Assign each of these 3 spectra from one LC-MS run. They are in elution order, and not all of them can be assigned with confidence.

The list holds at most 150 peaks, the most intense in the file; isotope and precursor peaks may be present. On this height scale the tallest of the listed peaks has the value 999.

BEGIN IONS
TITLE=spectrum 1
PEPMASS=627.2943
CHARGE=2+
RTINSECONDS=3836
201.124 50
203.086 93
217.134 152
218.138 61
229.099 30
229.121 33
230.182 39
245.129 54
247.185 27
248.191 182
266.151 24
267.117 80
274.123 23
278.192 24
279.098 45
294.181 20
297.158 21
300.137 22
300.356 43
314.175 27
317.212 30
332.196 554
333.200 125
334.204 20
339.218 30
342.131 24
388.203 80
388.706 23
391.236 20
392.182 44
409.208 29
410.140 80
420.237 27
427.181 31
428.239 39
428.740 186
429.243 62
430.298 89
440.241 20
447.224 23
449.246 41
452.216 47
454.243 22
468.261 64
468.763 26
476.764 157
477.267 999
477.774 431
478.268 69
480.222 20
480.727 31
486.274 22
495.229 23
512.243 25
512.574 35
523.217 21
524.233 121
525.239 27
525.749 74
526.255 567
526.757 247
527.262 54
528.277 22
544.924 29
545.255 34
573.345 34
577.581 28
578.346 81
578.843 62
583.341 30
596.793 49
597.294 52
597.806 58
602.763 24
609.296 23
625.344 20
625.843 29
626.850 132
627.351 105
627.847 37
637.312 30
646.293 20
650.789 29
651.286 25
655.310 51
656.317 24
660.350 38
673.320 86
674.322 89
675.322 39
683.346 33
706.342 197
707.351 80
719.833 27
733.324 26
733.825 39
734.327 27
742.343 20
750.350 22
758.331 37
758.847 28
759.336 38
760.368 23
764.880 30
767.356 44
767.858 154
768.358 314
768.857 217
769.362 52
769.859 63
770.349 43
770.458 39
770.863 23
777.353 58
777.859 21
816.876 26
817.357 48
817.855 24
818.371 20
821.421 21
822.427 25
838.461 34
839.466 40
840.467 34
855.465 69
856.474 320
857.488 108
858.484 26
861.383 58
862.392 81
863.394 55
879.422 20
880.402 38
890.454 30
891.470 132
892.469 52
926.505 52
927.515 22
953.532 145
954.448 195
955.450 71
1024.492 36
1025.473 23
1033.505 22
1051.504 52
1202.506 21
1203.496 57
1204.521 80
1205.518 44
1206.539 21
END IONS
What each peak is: y2 +PK(+4) = 248.191 | y4 +LS(ph) = 528.277 | y6 +DD = 758.331 | y8 +PV = 954.448 | y9 +P = 1051.504 | y9^2 = 526.255 | b2 +MA = 203.086 | b3 +P = 300.137 | y2-18 = 230.182 | y3-98 = 317.212 | y4-98 = 430.298 | y6-98 = 660.350 | y8-98 = 856.474 | y8-98^2 = 428.740 | y9-98 = 953.532 | y9-18 = 1033.505 | y9-98^2 = 477.267 | internal-APP = 266.151 | internal-PPV = 294.181 | internal-PPVD = 409.208 | internal-PVDD = 427.181 | internal-PPVDD = 524.233 | y8-98^2 13C = 429.243 | internal-PPVDD 13C = 525.239 | y9^2 13C = 526.757 | y9^2 13C2 = 527.262 | y8 13C = 955.450
Suggested sequence: MAPPVDDLS(ph)PK(+4)
Probability: 99%
Also possible: none in contention
Chemical formula: C51H81[2H]4N12O20PS; Calculated monoisotopic mass: 1252.5712 Da; Share of listed intensity explained: 35%; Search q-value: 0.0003; Protein's organism: Homo sapiens; Residues whose order the peaks leave open: M1-A2, P4-V5, L8-S9, P10-K11

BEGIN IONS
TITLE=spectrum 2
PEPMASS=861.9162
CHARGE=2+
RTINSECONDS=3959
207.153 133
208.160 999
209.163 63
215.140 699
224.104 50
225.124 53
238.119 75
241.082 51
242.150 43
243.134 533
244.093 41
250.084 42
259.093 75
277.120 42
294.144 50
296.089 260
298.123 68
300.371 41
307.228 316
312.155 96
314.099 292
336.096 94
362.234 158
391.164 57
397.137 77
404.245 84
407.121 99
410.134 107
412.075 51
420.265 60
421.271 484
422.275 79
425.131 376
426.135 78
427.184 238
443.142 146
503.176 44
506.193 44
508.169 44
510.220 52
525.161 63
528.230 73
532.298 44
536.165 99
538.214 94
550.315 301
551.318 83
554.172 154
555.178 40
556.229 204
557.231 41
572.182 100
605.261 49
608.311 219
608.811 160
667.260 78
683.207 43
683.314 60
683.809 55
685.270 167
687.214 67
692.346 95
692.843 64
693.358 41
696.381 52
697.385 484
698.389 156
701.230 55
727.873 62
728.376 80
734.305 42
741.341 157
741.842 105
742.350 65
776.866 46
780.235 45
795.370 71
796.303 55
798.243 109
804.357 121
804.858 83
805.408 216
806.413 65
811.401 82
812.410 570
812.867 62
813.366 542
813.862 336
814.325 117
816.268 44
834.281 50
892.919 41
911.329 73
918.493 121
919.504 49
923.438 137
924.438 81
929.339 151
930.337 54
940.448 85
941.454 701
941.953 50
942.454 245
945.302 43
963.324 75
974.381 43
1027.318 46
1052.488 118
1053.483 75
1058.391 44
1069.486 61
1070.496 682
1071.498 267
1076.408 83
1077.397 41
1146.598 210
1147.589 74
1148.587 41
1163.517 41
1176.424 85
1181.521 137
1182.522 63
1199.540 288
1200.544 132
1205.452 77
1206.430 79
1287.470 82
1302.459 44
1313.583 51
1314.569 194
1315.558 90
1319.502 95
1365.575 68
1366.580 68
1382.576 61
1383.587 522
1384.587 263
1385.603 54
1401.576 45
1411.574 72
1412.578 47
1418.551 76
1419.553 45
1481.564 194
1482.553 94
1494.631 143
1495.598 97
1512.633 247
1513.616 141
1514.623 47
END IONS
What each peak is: y3 +PNK(+4) = 362.234 | y8 = 805.408 | y9 +L = 918.493 | y11 +PM = 1146.598 | y12 +S(ph) = 1313.583 | y14^2 +PA = 741.341 | y15^2 +A = 776.866 | b3 +GIA = 242.150 | y12-98^2 = 608.311 | y14-98^2 = 692.346 | y15-98^2 = 727.873 | y12-98^2 13C = 608.811 | y14-98^2 13C = 692.843 | y15-98^2 13C = 728.376 | y14^2 13C = 741.842 | y14^2 13C2 = 742.350 | y8 13C = 806.413 | y9 13C = 919.504
Suggested sequence: GIAPAS(ph)PMLGNASNPNK(+4)
Probability: 55%
Also possible: none in contention

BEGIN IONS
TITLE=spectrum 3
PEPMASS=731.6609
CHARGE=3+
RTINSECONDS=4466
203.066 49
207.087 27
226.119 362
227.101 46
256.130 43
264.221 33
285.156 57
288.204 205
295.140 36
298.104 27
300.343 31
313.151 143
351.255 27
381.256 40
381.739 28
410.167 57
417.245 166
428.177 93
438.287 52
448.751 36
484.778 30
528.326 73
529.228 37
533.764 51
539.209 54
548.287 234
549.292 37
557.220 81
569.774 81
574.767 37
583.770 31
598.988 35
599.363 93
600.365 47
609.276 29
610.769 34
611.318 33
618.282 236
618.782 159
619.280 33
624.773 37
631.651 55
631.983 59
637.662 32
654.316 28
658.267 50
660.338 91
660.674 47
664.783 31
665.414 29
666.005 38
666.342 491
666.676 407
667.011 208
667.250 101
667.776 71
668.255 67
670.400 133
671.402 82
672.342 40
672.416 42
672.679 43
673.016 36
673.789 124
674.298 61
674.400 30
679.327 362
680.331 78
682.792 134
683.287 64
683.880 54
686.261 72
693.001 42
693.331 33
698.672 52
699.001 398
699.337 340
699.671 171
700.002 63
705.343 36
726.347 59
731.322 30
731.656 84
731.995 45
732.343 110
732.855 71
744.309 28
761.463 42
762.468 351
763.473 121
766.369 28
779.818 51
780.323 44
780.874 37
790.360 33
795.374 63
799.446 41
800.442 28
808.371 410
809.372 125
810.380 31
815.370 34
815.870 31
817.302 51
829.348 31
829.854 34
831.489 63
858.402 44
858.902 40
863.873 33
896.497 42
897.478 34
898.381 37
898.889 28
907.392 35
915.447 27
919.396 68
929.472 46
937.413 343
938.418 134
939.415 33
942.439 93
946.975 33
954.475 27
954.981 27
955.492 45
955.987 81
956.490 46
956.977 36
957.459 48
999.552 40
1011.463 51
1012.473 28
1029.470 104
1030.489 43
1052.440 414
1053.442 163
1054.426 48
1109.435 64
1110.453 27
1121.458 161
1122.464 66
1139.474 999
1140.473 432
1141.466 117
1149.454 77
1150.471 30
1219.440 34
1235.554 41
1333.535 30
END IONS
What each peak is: y2 +LK(+4) = 264.221 | y3 +S = 351.255 | y4 +S = 438.287 | y7 +GAV = 665.414 | y8 +P = 762.468 | y8^2 = 381.739 | y9 +S(ph) = 929.472 | y10^2 +H = 533.764 | b2 +SD = 203.066 | b5 +VFR(+6) = 611.318 | b6 +D = 726.347 | y9-98 = 831.489 | y10-98^2 = 484.778 | y15-18^2 = 863.873 | y16-18^2 = 937.413 | y17-98^2 = 946.975 | b7-98 = 795.374 | b8-98 = 942.439 | b9-98 = 1029.470 | b9-18 = 1109.435 | b10-98^2 = 583.770 | b11-98 = 1333.535 | b13-98^2 = 744.309 | b14-98^2 = 779.818 | b15-98^2 = 829.348 | precursor-98^3 = 699.001 | precursor^3 = 731.656 | internal-PGA = 226.119 | precursor-98^3 13C = 699.337 | precursor-98^3 13C2 = 699.671 | precursor-98^3 13C3 = 700.002 | precursor^3 13C = 731.995 | y8 13C = 763.473 | b14-98^2 13C = 780.323 | b15-98^2 13C = 829.854
Suggested sequence: SDVFR(+6)DS(ph)FSHS(ph)PGAVSSLK(+4)
Probability: 90%
Also possible: SDVFR(+6)DSFS(ph)HS(ph)PGAVSSLK(+4) (10%)
The fragments leave the site open.
Chemical formula: C82[13C]6H133[2H]4N25O36P2; Calculated monoisotopic mass: 2191.9586 Da; Share of listed intensity explained: 25%; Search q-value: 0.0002; Protein's organism: Homo sapiens; Residues whose order the peaks leave open: S1-D2, V3-R5, S7-S9, G13-V15, L18-K19

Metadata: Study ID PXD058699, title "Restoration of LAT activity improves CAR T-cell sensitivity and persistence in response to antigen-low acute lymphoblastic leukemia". Sample from Homo sapiens. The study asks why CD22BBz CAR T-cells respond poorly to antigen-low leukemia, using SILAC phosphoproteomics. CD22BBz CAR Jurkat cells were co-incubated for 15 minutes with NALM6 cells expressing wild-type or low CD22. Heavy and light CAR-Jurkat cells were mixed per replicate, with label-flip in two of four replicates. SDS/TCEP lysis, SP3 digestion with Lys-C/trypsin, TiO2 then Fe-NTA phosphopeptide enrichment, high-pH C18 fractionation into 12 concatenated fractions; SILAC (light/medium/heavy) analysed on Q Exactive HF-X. Sample conditions: strain: Jurkat (CD22BBz CAR clone) co-incubated with NALM6; material: cells; time: 15 min co-incubation; extract: phosphopeptides (TiO2 and Fe-NTA enrichment); fraction: high pH fraction 6. For digestion, trypsin was used. Run on Q Exactive HF-X, fragmented with HCD.